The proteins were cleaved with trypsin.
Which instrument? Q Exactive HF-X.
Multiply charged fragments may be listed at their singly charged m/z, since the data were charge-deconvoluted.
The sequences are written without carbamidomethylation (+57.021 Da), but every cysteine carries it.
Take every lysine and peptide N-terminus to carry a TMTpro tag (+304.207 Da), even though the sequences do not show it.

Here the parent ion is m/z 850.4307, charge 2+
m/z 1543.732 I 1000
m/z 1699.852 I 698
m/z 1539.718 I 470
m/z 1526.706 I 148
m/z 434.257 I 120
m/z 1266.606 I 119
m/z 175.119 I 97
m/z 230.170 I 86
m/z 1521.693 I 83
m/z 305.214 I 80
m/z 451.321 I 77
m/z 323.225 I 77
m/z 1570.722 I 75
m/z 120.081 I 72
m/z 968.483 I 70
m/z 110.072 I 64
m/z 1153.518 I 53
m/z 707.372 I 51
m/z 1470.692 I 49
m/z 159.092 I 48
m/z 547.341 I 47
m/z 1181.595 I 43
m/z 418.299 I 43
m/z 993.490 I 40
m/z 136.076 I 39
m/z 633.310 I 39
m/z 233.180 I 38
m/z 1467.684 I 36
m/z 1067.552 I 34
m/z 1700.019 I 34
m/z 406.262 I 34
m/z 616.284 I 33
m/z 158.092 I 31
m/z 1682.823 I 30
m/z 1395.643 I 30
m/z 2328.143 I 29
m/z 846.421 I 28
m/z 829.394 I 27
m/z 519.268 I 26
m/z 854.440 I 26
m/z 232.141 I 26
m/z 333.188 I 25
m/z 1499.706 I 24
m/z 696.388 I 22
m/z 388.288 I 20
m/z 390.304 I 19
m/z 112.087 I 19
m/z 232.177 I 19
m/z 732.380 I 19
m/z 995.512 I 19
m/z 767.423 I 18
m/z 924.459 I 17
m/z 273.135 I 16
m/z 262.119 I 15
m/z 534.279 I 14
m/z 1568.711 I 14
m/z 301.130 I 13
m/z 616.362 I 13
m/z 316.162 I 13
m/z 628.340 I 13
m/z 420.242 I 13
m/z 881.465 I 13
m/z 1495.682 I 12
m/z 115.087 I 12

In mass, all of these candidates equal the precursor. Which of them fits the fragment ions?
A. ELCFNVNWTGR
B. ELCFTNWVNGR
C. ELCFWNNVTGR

ELCFNVNWTGR (A). In terms of matched b and y ions, the counts are 17 for A, 10 for B and 11 for C.

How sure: 0.99
Peak assignments: 112.087: immonium R-NH3, 120.081: immonium F, 158.092: y1-NH3, 159.092: immonium W, 175.119: y1, 232.141: y2, 305.214: tag ion, 316.162: y3-NH3, 333.188: y3, 406.262: a1, 434.257: b1, 519.268: y4, 547.341: b2, 616.284: y5-NH3, 633.310: y5, 707.372: b3, 732.380: y6, 829.394: y7-NH3, 846.421: y7, 854.440: b4, 968.483: b5, 993.490: y8, 1067.552: b6, 1153.518: y9, 1181.595: b7, 1266.606: y10, 1699.852: precursor